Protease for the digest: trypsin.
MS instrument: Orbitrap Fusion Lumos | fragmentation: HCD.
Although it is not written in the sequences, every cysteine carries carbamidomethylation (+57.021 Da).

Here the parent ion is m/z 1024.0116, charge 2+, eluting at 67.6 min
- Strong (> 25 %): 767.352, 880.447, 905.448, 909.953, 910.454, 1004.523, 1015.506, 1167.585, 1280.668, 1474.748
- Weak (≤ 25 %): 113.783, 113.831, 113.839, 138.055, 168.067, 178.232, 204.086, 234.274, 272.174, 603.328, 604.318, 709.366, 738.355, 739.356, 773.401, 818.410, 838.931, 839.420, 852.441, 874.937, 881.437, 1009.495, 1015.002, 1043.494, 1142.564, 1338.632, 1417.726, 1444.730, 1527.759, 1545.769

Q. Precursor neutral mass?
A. It comes to 2046.009 Da, via (m/z − 1.00728) × 2.

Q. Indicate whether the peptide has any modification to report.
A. The answer is no.

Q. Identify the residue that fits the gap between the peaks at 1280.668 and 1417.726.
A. Gap of 137.058 observed, consistent with residue mass 137.059 for histidine (H).

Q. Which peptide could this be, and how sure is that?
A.
* LDAAMAGHIYVSGSAPSFPR (high)

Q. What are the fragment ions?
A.
272.174 → y2
603.328 → y5
709.366 → y13++
739.356 → a8
767.352 → b8
773.401 → y15++
818.410 → y8
838.931 → y16++
852.441 → a9
880.447 → b9
905.448 → y9
909.953 → y18++
910.454 → y18++ isotope
1004.523 → y10
1015.002 → precursor-H2O++
1015.506 → precursor-NH3++
1043.494 → b10
1142.564 → b11
1167.585 → y11
1280.668 → y12
1417.726 → y13
1474.748 → y14
1527.759 → y15-H2O
1545.769 → y15

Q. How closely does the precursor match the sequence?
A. Since the calculated m/z is 1024.0069, the error works out to +4.6 ppm.

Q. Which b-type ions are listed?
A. b8, b9, b10 and b11.

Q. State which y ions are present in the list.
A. y2, y5, y8, y9, y10, y11, y12, y13, y14, y15, y16 and y18.

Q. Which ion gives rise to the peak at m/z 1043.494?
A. Ion b10 is the peak at m/z 1043.494: the first 10 residues (LDAAMAGHIY), charge 1+.